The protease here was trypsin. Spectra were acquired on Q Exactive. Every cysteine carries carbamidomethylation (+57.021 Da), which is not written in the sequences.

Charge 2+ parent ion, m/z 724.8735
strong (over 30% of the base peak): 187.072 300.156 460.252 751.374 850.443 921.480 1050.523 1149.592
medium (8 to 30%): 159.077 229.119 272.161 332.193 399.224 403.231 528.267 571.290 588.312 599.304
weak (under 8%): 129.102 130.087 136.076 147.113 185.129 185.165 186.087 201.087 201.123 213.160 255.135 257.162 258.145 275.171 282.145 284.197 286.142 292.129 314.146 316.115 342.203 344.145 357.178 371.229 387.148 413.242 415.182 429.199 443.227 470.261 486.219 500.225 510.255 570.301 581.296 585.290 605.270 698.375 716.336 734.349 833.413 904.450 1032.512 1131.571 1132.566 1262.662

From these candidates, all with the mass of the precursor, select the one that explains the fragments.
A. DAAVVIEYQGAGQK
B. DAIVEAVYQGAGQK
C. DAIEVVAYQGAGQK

DAIVEAVYQGAGQK (B).

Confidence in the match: high
Fragment matches:
129.10 → y1-H2O
130.09 → y1-NH3
136.08 → immonium Y
147.11 → y1
159.08 → a2
185.13 → int. AI
185.17 → int. IV-CO
186.09 → int. QG
187.07 → b2
201.09 → int. EA
201.12 → int. VE-CO
213.16 → int. IV
229.12 → int. VE
257.16 → y2-H2O
258.15 → y2-NH3
272.16 → a3
275.17 → y2
282.15 → b3-H2O
284.20 → int. AIV
292.13 → int. YQ
300.16 → b3
314.15 → int. QGAG
332.19 → y3
342.20 → int. IVE
371.23 → a4
399.22 → b4
403.23 → y4
413.24 → int. AIVE
443.23 → y5-NH3
460.25 → y5
510.26 → b5-H2O
528.27 → b5
581.30 → b6-H2O
588.31 → y6
599.30 → b6
698.38 → b7
734.35 → y7-NH3
751.37 → y7
833.41 → y8-NH3
850.44 → y8
904.45 → y9-NH3
921.48 → y9
1032.51 → y10-H2O
1050.52 → y10
1131.57 → y11-H2O
1132.57 → y11-NH3
1149.59 → y11